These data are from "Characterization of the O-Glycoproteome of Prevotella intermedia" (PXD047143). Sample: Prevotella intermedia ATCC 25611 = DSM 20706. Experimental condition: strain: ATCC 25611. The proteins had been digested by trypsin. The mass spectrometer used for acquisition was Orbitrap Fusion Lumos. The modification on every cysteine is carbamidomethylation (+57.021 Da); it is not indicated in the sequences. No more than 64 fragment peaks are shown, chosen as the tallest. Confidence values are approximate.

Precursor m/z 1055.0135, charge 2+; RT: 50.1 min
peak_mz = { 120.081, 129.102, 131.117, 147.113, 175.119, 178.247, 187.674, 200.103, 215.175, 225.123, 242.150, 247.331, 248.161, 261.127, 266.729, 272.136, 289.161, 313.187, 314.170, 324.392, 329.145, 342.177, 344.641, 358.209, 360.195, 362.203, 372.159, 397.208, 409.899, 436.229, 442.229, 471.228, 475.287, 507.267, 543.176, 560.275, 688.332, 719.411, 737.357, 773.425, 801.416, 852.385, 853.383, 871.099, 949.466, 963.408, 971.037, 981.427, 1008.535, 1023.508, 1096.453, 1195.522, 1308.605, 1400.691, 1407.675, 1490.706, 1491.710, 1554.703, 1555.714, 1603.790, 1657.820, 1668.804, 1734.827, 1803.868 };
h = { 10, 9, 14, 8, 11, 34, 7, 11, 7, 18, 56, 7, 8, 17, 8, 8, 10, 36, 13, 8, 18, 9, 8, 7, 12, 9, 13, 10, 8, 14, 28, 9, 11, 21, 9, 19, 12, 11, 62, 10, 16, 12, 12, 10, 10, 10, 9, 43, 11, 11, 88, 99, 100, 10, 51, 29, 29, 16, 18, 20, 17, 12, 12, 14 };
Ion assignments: 120.08 immonium F | 175.12 y1 | 200.10 QA internal | 225.12 b2-NH3 | 242.15 b2 | 261.13 LM(+15.99) internal | 272.14 y2-NH3 | 289.16 y2 | 313.19 b3 | 314.17 AEL internal | 329.15 QAE internal | 360.20 LM(+15.99)V internal | 436.23 y3 | 442.23 b4 | 507.27 y4 | 737.36 y6 | 773.43 a7 | 801.42 b7 | 852.39 y7 | 853.38 y7 isotope | 963.41 y8-H2O | 981.43 y8 | 1096.45 y9 | 1195.52 y10 | 1308.61 y11 | 1407.68 y12 | 1490.71 y13-CH4SO | 1491.71 y13-CH4SO isotope | 1554.70 y13 | 1555.71 y13 isotope | 1603.79 y14-CH4SO | 1803.87 y16-CH4SO
Possible peptides:
#1 IQAELM(+15.99)VLVDEDTEAFNR (firm, 99%)
Elemental formula: C90H145N23O33S | Precursor error: +1.4 ppm | Intensity explained: 73% | Observed mass: 2108.012 Da | Order taken from the database: I1-Q2, T13-E14